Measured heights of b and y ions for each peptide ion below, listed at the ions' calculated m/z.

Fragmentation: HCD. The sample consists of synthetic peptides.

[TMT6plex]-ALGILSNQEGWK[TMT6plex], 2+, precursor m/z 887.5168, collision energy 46
301.2073|95 = b_1+,
376.2757|34 = y_1+,
414.2914|44 = b_2+,
471.3128|100 = b_3+,
562.3550|8 = y_2+,
584.3969|32 = b_4+,
619.3765|14 = y_3+,
697.4810|10 = b_5+,
748.4191|4 = y_4+,
784.5130|3 = b_6+,
876.4777|1 = y_5+,
898.5559|3 = b_7+,
1077.5526|1 = y_7+

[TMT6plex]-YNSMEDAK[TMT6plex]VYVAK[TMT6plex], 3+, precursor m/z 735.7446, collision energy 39
376.2757|50 = y_1+,
393.2336|32 = b_1+,
447.3128|49 = y_2+,
507.2765|19 = b_2+,
546.3813|28 = y_3+,
583.3891|10 = y_6++,
594.3085|12 = b_3+,
618.9077|100 = y_7++,
676.4211|8 = y_8++,
699.3604|45 = b_8++,
709.4446|50 = y_4+,
725.3490|12 = b_4+,
740.9424|5 = y_9++,
748.8946|27 = b_9++,
806.4626|7 = y_10++,
808.5130|22 = y_5+,
830.4263|29 = b_10++,
849.9787|12 = y_11++,
854.3915|16 = b_5+,
879.9604|16 = b_11++,
907.0001|13 = y_12++,
915.4791|6 = b_12++,
969.4185|48 = b_6+,
1040.4557|9 = b_7+

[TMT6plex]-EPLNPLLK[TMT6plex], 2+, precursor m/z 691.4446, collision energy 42
359.2128|100 = b_1+,
376.2757|75 = y_1+,
456.2656|22 = b_2+,
489.3598|40 = y_2+,
569.3496|16 = b_3+,
602.4438|8 = y_3+,
683.3926|35 = b_4+,
699.4966|64 = y_4+,
780.4453|4 = b_5+,
813.5396|15 = y_5+,
893.5294|8 = b_6+,
926.6236|3 = y_6+,
1023.6764|14 = y_7+

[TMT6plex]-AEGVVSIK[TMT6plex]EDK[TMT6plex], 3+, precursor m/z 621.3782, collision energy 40
301.2073|27 = b_1+,
376.2757|100 = y_1+,
430.2499|34 = b_2+,
487.2714|26 = b_3+,
489.3052|12 = y_4++,
491.3027|30 = y_2+,
545.8472|8 = y_5++,
586.3398|49 = b_4+,
589.3633|23 = y_6++,
620.3453|30 = y_3+,
621.8947|10 = b_8++,
638.8975|12 = y_7++,
685.4082|39 = b_5+,
686.4160|17 = b_9++,
716.9424|12 = y_9++,
743.9295|40 = b_10++,
772.4402|35 = b_6+,
781.4637|17 = y_10++,
977.6031|15 = y_4+,
1177.7192|13 = y_6+,
1276.7877|18 = y_7+

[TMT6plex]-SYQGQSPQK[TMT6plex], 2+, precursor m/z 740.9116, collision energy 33
317.2022|50 = b_1+,
376.2757|61 = y_1+,
480.2656|43 = b_2+,
601.3871|100 = y_3+,
608.3242|50 = b_3+,
665.3456|23 = b_4+,
688.4191|58 = y_4+,
793.4042|48 = b_5+,
873.4991|53 = y_6+,
880.4362|65 = b_6+,
1001.5577|18 = y_7+,
1105.5476|25 = b_8+,
1164.6211|15 = y_8+

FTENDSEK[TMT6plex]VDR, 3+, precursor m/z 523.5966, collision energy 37
175.1190|82 = y_1+,
249.1234|13 = b_2+,
290.1459|5 = y_2+,
373.7397|17 = y_4++,
389.2143|11 = y_3+,
438.2610|6 = y_5++,
481.7770|75 = y_6++,
539.2905|26 = y_7++,
596.3120|71 = y_8++,
660.8333|100 = y_9++,
711.3571|77 = y_10++

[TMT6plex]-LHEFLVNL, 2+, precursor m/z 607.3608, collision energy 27
132.1019|2 = y_1+,
246.1448|33 = y_2+,
343.2543|2 = b_1+,
345.2133|8 = y_3+,
378.7157|52 = b_4++,
435.2578|100 = b_5++,
458.2973|2 = y_4+,
480.3132|5 = b_2+,
484.7920|40 = b_6++,
541.8134|39 = b_7++,
609.3558|10 = b_3+,
756.4242|15 = b_4+,
869.5082|28 = b_5+,
968.5767|28 = b_6+

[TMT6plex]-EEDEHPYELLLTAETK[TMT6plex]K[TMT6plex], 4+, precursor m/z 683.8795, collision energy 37
359.2128|5 = b_1+,
376.2757|31 = y_1+,
417.7943|15 = y_3++,
435.1956|46 = b_5++,
482.3156|15 = y_4++,
483.7220|15 = b_6++,
488.2554|5 = b_2+,
517.8342|32 = y_5++,
565.2536|23 = b_7++,
568.3580|86 = y_6++,
603.2823|63 = b_3+,
622.0447|7 = y_12+++,
624.9000|100 = y_7++,
629.7749|73 = b_8++,
681.4421|69 = y_8++,
686.3170|38 = b_9++,
732.3250|87 = b_4+,
733.5336|4 = y_2+,
737.9841|44 = y_9++,
742.8589|10 = b_10++,
802.5054|42 = y_10++,
834.5813|4 = y_3+,
869.3839|61 = b_5+,
884.0370|19 = y_11++,
932.5634|25 = y_12++,
963.6239|4 = y_4+,
1034.6610|4 = y_5+,
1135.7087|9 = y_6+,
1248.7927|4 = y_7+

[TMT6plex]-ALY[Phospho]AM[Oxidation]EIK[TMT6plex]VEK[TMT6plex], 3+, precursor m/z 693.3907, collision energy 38
301.2073|100 = b_1+,
376.2757|74 = y_1+,
414.2914|43 = b_2+,
481.3260|47 = y_4++,
505.3183|49 = y_2+,
537.8680|81 = y_5++,
602.3893|32 = y_6++,
604.3867|59 = y_3+,
657.3210|23 = b_3+,
675.9070|4 = y_7++,
711.4255|5 = y_8++,
728.3582|25 = b_4+,
737.8927|7 = b_8++,
787.4269|8 = b_9++,
832.9404|3 = y_9++,
851.9482|11 = b_10++,
875.3936|4 = b_5+,
1004.4362|7 = b_6+,
1203.7712|4 = y_6+,
1702.8892|4 = b_10+

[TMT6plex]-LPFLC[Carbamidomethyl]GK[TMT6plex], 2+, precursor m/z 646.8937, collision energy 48
343.2543|100 = b_1+,
376.2757|30 = y_1+,
427.2438|2 = y_5++,
433.2972|61 = y_2+,
440.3070|11 = b_2+,
587.3754|13 = b_3+,
593.3278|71 = y_3+,
700.4595|4 = b_4+,
706.4119|33 = y_4+,
853.4803|13 = y_5+,
860.4902|2 = b_5+,
950.5331|21 = y_6+